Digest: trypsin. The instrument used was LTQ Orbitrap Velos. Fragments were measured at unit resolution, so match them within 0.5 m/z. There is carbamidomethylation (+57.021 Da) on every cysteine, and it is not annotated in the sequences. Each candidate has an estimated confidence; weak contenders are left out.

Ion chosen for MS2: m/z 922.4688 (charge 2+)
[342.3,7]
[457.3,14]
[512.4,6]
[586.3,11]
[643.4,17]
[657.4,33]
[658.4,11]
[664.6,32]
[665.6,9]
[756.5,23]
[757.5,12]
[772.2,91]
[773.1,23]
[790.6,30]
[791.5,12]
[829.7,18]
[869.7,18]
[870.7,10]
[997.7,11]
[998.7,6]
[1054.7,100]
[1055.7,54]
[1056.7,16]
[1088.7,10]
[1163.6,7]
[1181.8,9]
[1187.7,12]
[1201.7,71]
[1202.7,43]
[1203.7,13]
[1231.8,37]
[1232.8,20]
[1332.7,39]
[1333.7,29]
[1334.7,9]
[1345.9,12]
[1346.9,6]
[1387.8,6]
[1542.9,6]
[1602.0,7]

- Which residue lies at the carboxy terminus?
  Residue: lysine (K).

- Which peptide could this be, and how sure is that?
  - VSDPIMFGQIVAEFYK (99%)

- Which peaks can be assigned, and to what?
  457.3 y3; 586.3 y4; 657.4 y5; 756.5 y6; 869.7 y7; 997.7 y8; 1054.7 y9; 1201.7 y10; 1332.7 y11; 1542.9 y13; 772.2 y13++; 829.7 y14++; 512.4 b5; 643.4 b6; 790.6 b7; 1088.7 b10; 1187.7 b11; 1387.8 b13; 658.4 y5 M+1; 757.5 y6 M+1; 791.5 b7 M+1; 870.7 y7 M+1; 998.7 y8 M+1; 1055.7 y9 M+1; 1202.7 y10 M+1; 1333.7 y11 M+1